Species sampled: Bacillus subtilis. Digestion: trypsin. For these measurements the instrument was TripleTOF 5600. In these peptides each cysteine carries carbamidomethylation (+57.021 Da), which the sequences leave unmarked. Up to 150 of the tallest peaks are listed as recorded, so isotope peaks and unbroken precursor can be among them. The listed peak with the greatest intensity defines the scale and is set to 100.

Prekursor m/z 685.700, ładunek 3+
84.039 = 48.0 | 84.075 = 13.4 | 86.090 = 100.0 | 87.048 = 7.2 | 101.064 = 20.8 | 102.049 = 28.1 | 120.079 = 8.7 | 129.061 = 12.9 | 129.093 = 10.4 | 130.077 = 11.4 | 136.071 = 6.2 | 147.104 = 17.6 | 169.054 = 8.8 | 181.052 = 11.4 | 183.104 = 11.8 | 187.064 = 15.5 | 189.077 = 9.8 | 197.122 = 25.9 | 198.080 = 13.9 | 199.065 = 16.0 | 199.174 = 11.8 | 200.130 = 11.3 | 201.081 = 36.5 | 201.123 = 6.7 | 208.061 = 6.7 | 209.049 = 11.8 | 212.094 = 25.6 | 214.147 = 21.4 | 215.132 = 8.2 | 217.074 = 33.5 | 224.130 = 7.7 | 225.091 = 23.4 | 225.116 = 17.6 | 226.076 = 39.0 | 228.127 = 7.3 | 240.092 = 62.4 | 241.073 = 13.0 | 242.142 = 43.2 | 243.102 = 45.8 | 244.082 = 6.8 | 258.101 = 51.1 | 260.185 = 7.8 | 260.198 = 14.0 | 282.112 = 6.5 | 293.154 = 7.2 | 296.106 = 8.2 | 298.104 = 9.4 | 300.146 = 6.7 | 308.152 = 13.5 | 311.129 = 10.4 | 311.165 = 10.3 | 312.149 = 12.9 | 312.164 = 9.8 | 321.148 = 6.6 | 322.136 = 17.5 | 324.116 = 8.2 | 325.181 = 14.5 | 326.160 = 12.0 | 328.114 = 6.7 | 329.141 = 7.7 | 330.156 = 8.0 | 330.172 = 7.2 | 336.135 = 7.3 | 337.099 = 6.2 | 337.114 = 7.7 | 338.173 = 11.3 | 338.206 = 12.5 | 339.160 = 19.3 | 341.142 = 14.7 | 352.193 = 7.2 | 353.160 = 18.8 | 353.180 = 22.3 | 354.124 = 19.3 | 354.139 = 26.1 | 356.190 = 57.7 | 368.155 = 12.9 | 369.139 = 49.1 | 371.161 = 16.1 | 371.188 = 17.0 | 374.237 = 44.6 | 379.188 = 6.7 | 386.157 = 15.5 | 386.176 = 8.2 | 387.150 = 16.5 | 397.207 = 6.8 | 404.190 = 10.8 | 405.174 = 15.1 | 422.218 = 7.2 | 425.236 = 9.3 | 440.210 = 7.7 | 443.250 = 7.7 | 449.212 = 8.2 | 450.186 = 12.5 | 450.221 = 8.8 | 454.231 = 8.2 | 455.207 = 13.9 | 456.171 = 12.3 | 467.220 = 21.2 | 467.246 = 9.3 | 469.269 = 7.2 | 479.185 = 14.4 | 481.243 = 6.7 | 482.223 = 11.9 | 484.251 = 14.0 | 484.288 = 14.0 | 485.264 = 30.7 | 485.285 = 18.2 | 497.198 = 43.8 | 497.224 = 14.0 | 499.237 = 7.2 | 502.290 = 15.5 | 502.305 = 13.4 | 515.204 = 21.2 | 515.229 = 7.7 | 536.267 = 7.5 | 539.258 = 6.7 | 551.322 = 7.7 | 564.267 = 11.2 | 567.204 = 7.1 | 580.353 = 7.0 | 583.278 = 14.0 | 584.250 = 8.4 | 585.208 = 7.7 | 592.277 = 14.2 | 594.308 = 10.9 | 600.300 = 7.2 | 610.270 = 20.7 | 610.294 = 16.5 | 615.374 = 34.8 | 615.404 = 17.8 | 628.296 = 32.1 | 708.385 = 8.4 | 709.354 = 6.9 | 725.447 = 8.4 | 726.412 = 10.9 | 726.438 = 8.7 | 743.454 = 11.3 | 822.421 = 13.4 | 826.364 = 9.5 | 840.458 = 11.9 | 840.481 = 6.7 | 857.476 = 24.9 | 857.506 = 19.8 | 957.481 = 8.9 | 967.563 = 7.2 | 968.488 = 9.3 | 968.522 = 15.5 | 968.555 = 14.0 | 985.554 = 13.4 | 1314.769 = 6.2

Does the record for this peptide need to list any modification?
No, none.

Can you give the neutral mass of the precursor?
Neutral mass = 3 × (m/z − 1.00728) = 2054.078 Da.

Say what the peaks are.
y2 +LK	260.198
y3 +N	374.237
y4 +Q	502.305
y5 +L	615.374
y6 +Q	743.454
y7 +N	857.476
y8 +Q	985.554
b4	387.150
b5 +Q	515.204
b6 +I	628.296
y4-18	484.288
y4-17	485.264
y6-17	726.412
y7-17	840.458
y8-17	968.522
b4-18	369.139
b5-18	497.198
b6-18	610.294
a6	600.300
internal IQN	356.190
internal IISE	443.250
internal IQNQ	484.251

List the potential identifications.
- EGAEQIISEIQNQLQNLK, secure, 99%

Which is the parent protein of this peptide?
Transition state regulatory protein AbrB (abrB, P08874), residues 79 to 96.

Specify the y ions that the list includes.
y2, y3, y4, y5, y6, y7 and y8.

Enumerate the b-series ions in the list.
b4, b5 and b6.

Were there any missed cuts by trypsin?
It has none.